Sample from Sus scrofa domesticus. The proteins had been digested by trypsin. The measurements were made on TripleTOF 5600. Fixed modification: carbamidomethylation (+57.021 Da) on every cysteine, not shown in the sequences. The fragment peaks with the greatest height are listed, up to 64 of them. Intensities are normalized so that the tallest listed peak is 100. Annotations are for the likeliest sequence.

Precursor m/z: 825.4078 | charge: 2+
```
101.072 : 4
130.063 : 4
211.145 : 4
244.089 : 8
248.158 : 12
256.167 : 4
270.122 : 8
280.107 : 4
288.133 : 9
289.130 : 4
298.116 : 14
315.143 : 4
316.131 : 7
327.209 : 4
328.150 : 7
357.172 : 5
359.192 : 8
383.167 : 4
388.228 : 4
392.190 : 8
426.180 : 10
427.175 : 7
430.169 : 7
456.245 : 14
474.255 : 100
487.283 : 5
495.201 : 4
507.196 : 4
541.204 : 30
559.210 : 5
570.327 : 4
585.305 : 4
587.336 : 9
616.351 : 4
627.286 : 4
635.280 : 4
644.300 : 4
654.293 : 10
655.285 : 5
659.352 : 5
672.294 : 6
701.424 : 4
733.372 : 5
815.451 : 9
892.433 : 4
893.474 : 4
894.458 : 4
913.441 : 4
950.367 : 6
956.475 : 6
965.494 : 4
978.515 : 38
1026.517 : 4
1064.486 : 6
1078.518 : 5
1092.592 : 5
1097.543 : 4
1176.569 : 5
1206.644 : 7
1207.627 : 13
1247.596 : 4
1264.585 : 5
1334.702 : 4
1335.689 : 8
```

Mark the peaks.
248.158 [y2]; 474.255 [y4]; 587.336 [y5]; 815.451 [y7]; 978.515 [y8]; 1206.644 [y10]; 1334.702 [y11]; 316.131 [b2]; 559.210 [b4]; 672.294 [b5]; 1176.569 [b9]; 359.192 [y3-H2O]; 456.245 [y4-H2O]; 298.116 [b2-H2O]; 426.180 [b3-H2O]; 541.204 [b4-H2O]; 654.293 [b5-H2O]; 655.285 [b5-NH3]; 288.133 [a2]; 644.300 [a5]; 211.145 [internal-IP]; 315.143 [internal-WQ]; 328.150 [internal-PET]; 430.169 [internal-WQD]; 101.072 [immonium Q]

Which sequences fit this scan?
EWQDIYDLIPETK, probability 99%

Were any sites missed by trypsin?
None present.

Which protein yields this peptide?
PDZ domain containing 9 (PDZD9, I3LN27), residues 116 to 128.

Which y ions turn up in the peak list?
y2, y4, y5, y7, y8, y10 and y11.